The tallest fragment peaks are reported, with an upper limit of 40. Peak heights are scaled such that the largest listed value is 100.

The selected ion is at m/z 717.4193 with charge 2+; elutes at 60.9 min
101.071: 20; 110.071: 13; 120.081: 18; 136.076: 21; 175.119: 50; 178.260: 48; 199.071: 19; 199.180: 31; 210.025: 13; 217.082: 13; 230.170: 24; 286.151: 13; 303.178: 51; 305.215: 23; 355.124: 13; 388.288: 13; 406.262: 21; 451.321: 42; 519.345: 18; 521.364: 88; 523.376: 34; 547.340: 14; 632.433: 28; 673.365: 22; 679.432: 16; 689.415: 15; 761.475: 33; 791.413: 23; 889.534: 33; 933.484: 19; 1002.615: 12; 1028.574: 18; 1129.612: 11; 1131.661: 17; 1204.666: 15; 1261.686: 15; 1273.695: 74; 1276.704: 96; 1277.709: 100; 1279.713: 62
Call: [+304.2071]-TLIEQIEQR (prob. 0.99)
Modified residues: a TMTpro tag on the N-terminus; Molecular formula: C56[13C]7H109N15[15N]2O20; Error: +2.1 ppm; Matched intensity: 30%; Cleavages seen: 8 of 8; Protein: Conserved oligomeric Golgi complex subunit 3 (Cog3, Q8CI04); Position in protein: 301-309; Neutral mass: 1432.824 Da
Interpreted peaks:
101.071: 20 = Imm-Q; 110.071: 13 = ?; 120.081: 18 = ?; 136.076: 21 = ?; 175.119: 50 = y1; 178.260: 48 = ?; 199.071: 19 = ?; 199.180: 31 = ?; 210.025: 13 = ?; 217.082: 13 = ?; 230.170: 24 = ?; 286.151: 13 = y2-NH3; 303.178: 51 = y2; 305.215: 23 = tag ion; 355.124: 13 = ?; 388.288: 13 = ?; 406.262: 21 = b1; 451.321: 42 = ?; 519.345: 18 = b2; 521.364: 88 = ?; 523.376: 34 = ?; 547.340: 14 = ?; 632.433: 28 = b3; 673.365: 22 = y5; 679.432: 16 = ?; 689.415: 15 = ?; 761.475: 33 = b4; 791.413: 23 = ?; 889.534: 33 = b5; 933.484: 19 = ?; 1002.615: 12 = b6; 1028.574: 18 = y8; 1129.612: 11 = ?; 1131.661: 17 = b7; 1204.666: 15 = ?; 1261.686: 15 = ?; 1273.695: 74 = ?; 1276.704: 96 = ?; 1277.709: 100 = ?; 1279.713: 62 = ?

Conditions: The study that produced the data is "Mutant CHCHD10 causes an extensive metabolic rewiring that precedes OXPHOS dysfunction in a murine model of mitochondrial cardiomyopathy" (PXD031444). The sample material stems from Mus musculus. The sample: material: heart. Enzyme: trypsin. For these measurements the instrument was Orbitrap Fusion Lumos and fragmentation was done by HCD.